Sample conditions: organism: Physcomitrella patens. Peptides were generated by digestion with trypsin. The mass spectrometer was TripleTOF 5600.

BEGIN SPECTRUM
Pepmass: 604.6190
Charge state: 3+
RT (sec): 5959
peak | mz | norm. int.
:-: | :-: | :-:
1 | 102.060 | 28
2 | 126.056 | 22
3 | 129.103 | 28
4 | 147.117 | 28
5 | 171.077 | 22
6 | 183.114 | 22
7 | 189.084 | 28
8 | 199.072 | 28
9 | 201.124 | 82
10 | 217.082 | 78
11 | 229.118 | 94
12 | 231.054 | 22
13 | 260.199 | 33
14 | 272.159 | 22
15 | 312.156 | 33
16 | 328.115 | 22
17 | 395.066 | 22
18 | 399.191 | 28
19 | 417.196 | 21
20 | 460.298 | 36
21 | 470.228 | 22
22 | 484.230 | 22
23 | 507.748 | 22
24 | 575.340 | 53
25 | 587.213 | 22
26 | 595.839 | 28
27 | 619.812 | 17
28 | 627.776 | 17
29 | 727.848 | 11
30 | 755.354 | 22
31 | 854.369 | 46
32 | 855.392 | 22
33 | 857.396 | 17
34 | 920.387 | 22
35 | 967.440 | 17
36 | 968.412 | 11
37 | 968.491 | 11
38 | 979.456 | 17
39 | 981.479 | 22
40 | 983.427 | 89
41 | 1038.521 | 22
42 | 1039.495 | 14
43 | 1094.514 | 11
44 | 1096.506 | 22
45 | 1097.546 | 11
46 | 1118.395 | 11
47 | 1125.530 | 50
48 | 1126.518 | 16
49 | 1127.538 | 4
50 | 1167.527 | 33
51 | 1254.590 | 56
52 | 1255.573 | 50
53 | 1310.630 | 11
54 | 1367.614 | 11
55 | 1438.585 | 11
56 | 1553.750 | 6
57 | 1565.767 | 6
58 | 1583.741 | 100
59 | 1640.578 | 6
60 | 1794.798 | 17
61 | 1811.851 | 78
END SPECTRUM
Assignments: 147.117 y1, 260.199 y2, 575.340 y5, 983.427 y6, 1096.506 y7, 1167.527 y8, 1254.590 y9, 1583.741 y12, 229.118 b2, 129.103 y1-18, 201.124 a2, 1811.851 parent
Peptide candidates:
1. VESELSAIC(gsh)DSILK	probable, 90%
Formula: C74H126N18O30S2; Error: +1.3 ppm; Intensity explained: 40%; Bond coverage: 8 of 13; Residues the ladder does not order: V1-E2, S3-L5, D10-I12